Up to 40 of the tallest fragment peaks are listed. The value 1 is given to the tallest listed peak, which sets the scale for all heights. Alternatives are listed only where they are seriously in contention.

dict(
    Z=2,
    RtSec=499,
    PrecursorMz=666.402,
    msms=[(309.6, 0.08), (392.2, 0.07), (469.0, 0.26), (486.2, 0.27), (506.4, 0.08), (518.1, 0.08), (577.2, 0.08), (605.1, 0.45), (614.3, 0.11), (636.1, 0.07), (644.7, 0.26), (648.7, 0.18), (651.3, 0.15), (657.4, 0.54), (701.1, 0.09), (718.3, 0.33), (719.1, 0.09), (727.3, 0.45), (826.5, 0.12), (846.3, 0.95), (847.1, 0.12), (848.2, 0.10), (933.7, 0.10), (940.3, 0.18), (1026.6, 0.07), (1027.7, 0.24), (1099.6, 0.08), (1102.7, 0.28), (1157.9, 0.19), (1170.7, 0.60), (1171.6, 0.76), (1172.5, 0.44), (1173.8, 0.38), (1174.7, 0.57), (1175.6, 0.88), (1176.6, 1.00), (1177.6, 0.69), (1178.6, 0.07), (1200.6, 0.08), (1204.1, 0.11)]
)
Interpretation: (itraq8)-SNVIQPTIR
Certainty: 0.99
Molecular formula: C51[13C]7H102N17[15N]O17; Share of listed intensity explained: 36%; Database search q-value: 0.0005; Observed mass: 1330.789 Da; Order taken from the database: P6-R9
Peak annotations: {"b1": 392.2, "y4-NH3": 469.0, "y4": 486.2, "b2": 506.4, "a3": 577.2, "b3": 605.1, "y5": 614.3, "p-H2O++": 657.4, "b4": 718.3, "b4 isotope": 719.1, "y6": 727.3, "y7": 826.5, "b5": 846.3, "b5 isotope": 847.1, "y8": 940.3, "b7-H2O": 1026.6}

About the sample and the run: The sample under study is from Saccharomyces cerevisiae. Yeast digests labelled with TMTpro following the SL-TMT protocol; analysed on Orbitrap Fusion/Fusion Lumos by real-time search SPS-MS3 or high-resolution MS2. Proteolytic enzyme: trypsin. Note that fragmentation was by CID. Low-resolution MS/MS; allow 0.5 m/z on fragment masses.